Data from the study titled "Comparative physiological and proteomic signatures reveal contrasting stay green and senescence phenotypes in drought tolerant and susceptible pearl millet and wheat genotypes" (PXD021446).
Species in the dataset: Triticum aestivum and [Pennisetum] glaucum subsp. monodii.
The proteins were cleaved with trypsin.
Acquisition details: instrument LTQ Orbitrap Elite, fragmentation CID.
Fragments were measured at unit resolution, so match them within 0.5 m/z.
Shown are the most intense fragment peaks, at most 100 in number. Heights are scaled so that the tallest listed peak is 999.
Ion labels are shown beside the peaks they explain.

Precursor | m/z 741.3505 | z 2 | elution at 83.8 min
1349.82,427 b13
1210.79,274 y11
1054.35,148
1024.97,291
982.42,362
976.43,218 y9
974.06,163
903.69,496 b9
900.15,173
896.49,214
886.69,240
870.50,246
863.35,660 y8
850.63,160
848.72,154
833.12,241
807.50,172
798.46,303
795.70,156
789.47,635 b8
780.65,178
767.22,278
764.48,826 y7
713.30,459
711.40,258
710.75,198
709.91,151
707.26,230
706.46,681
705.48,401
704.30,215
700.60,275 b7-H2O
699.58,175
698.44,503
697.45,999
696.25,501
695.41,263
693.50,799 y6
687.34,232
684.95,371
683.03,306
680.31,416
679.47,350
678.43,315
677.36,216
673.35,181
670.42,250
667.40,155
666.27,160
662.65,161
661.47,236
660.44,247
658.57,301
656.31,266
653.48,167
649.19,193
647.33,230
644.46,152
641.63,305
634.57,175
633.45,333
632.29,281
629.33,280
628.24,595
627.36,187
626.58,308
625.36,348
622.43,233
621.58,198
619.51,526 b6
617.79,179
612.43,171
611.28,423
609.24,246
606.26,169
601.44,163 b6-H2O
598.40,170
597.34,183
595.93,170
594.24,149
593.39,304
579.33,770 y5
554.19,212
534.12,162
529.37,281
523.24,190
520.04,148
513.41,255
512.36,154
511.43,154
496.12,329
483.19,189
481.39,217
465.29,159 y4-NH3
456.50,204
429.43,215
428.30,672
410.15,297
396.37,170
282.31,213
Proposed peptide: AAEAYLVANPDAYN
Conf.: confident, 99%
Other possibilities: none
Modified residues: none
Theoretical neutral mass: 1480.6834 Da
Precursor error: +2.0 ppm
Intensity explained: 21%
Bonds covered: 7 of 13
Neutral mass: 1480.686 Da